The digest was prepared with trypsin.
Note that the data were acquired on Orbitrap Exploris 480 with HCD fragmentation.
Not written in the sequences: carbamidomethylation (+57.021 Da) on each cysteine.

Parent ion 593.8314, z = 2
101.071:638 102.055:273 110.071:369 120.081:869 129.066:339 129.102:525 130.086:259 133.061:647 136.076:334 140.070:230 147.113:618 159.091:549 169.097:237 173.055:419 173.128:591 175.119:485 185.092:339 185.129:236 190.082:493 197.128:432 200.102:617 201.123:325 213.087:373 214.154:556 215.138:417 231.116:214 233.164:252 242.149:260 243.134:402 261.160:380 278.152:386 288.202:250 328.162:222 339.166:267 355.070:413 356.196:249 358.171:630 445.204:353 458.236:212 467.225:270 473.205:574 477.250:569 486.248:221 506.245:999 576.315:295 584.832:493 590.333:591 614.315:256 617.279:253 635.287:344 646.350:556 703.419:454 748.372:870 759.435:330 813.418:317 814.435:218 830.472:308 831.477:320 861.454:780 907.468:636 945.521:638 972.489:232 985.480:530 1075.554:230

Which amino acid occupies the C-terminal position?
Lysine, symbol K.

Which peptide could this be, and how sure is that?
* QLNQLLAQMK 0.99

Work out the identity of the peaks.
y1 (147.11), y2 (278.15), y4 (477.25), y5 (590.33), y6 (703.42), y7 (831.48), y8 (945.52), b2 (242.15), b3 (356.20), y1-H2O (129.10), y1-NH3 (130.09), b3-NH3 (339.17), b4-NH3 (467.23), a1 (101.07), a2 (214.15), p-H2O++ (584.83)
Apparently also in the isolation window: AGAQLLEPMMK, 2+, precursor 594.81. Ions: b2 (129.07), b3 (200.10), b4 (328.16), y4 (506.25), y5 (635.29), y6 (748.37), y7 (861.45)